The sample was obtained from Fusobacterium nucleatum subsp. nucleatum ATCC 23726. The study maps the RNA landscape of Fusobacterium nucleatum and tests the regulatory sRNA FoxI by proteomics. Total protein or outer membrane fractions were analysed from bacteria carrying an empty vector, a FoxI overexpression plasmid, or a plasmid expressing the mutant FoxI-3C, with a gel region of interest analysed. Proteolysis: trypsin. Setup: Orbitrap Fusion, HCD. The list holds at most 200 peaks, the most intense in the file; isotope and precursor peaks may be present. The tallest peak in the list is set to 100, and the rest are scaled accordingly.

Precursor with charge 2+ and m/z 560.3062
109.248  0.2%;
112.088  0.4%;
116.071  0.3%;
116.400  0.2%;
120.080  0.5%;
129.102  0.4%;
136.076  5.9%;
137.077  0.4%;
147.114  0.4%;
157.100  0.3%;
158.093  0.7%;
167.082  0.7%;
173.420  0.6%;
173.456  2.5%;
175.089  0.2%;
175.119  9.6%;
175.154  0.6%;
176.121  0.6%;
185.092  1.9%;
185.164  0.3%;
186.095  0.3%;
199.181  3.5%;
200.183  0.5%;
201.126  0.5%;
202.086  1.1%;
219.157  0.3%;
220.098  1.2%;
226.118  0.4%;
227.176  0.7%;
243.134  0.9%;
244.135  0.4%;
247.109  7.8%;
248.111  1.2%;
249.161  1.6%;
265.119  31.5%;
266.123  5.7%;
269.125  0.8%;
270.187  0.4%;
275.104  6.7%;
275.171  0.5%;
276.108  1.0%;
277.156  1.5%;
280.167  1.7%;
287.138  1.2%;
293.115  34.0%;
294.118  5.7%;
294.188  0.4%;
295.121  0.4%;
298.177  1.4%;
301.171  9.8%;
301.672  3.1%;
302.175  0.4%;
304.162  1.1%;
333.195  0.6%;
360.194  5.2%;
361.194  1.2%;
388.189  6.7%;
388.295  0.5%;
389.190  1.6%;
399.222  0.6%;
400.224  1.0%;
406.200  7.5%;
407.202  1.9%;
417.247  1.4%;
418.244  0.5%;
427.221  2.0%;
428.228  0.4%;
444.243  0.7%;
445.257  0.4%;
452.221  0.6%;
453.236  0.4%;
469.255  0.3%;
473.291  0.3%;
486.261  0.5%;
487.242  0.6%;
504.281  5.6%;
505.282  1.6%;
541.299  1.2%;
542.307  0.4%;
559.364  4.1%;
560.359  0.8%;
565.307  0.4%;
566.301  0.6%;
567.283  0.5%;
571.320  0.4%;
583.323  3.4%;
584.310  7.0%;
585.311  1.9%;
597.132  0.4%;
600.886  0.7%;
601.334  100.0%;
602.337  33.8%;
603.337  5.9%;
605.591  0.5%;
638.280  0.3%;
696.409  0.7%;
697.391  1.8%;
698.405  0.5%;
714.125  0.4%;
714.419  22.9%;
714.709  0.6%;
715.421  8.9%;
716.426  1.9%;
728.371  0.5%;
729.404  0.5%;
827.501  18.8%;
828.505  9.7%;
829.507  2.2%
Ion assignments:
y1	175.119
y2	304.162
y3	417.247
y4	504.281
y5	601.334
y5 2+	301.171
y6	714.419
y7	827.501
b2	293.115
b3	406.200
y1-NH3	158.093
y2-NH3	287.138
y3-NH3	400.224
y5-H2O	583.323
y5-NH3	584.310
y6-H2O	696.409
y6-NH3	697.391
b2-H2O	275.104
b3-H2O	388.189
a2	265.119
internal PS-H2O	167.082
internal PS	185.092
internal II-CO	199.181
internal SI	201.126
internal II	227.176
internal IE	243.134
internal YI-CO	249.161
internal YI	277.156
internal IPS-H2O	280.167
internal IPS	298.177
internal PSIE	427.221
imm R-NH3	112.088
imm Y	136.076
y1 M+1	176.121
internal PS M+1	186.095
internal II-CO M+1	200.183
a2 M+1	266.123
b2-H2O M+1	276.108
b2 M+1	294.118
b2 M+2	295.121
y5 2+ M+1	301.672
y5 2+ M+2	302.175
b3-H2O M+1	389.190
b3 M+1	407.202
internal PSIE M+1	428.228
y4 M+1	505.282
y5-NH3 M+1	585.311
y5 M+1	602.337
y5 M+2	603.337
y6 M+1	715.421
y6 M+2	716.426
y7 M+1	828.505
y7 M+2	829.507
Plausible peptides:
1. EYIIPSIER (99%)
Elemental formula: C51H82N12O16 | Theoretical neutral mass: 1118.5972 Da | Precursor mass error: +0.6 ppm | Explained intensity: 89% | Backbone bonds with an ion: 7 of 8 | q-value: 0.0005 | From protein: Queuine tRNA-ribosyltransferase (tgt, Q8RDN0) | Residues: 157-165 | Protein's organism: Fusobacterium nucleatum | Order not shown by the fragments: E1-Y2